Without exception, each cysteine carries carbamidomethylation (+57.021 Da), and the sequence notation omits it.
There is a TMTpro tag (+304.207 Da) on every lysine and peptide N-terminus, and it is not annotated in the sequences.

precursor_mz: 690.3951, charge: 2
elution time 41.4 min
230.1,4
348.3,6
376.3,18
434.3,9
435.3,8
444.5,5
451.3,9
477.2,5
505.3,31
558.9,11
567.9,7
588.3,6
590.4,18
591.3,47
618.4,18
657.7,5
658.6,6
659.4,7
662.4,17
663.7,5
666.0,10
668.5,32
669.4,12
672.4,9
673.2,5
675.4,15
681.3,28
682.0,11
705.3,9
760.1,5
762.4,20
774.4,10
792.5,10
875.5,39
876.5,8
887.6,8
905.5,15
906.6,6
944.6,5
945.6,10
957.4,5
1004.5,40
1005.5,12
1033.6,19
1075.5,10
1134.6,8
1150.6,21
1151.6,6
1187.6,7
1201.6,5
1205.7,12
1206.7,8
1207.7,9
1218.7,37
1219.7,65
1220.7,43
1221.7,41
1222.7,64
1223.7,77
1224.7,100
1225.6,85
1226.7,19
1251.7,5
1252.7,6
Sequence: AELSSLQTAR
Confidence in the match: 0.99
Modifications: only the fixed ones
Chemical formula: C52[13C]7H103N15[15N]2O20
Theoretical neutral mass: 1378.7741 Da
Matched intensity: 31%
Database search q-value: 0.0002
Protein: Myosin-14 (MYH14, Q7Z406)
Protein positions: 1255-1264
Taxon: Homo sapiens
Neutral mass: 1378.776 Da
Residues the ladder does not order: none
Fragment annotation:
a1	348.3
b1	376.3
a2	477.2
b2	505.3
y5	588.3
a3	590.4
b3	618.4
y6	675.4
precursor-H2O^2+	681.3
b4	705.3
y7	762.4
b5-H2O	774.4
b5	792.5
y8	875.5
y8 isotope	876.5
b6-H2O	887.6
b6	905.5
b6 isotope	906.6
y9	1004.5
y9 isotope	1005.5
b7	1033.6
b8	1134.6
b9-H2O	1187.6
b9	1205.7
b9 isotope	1206.7

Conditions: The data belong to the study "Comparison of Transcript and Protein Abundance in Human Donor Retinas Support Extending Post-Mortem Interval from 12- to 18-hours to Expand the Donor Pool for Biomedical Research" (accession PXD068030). The biological material was derived from Homo sapiens. Cleaved with trypsin. Recorded with CID fragmentation (instrument: Orbitrap Eclipse). Fragment m/z values are accurate only to about 0.5.